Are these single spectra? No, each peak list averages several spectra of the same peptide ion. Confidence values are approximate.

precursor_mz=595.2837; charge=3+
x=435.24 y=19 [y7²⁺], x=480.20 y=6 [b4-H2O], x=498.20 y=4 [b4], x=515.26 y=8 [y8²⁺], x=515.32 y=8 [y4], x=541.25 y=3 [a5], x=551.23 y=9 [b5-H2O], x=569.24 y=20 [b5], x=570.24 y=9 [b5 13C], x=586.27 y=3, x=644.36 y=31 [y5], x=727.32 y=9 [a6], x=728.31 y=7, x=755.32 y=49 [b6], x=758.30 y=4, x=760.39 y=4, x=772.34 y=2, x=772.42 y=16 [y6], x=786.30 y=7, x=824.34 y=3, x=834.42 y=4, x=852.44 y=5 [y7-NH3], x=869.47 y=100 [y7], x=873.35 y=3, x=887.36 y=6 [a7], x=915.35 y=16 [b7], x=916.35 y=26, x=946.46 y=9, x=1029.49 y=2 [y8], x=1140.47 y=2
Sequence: C[Carbamidomethyl]HVTAWC[Carbamidomethyl]PQEQVLR 0.99
Mods: carbamidomethylation on C1 and carbamidomethylation on C7 | Theoretical neutral mass: 1782.8294 Da | Explained intensity: 81% | Residues the ladder does not order: C1-T4, Q11-R14

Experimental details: Species: Zea mays. How were the ions fragmented? By CID.